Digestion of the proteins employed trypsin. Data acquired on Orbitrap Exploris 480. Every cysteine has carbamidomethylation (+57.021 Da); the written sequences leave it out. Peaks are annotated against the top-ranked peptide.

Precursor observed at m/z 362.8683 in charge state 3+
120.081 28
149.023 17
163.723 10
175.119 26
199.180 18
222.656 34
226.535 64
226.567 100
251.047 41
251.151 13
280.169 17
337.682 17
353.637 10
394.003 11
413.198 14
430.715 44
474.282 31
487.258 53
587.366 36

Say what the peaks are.
  175.119 y1+
  222.656 y3++
  280.169 y4++
  337.682 y5++
  430.715 y7++
  487.258 y8++
  199.180 a2+

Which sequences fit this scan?
ILGEDDIRR
Probability: 0.99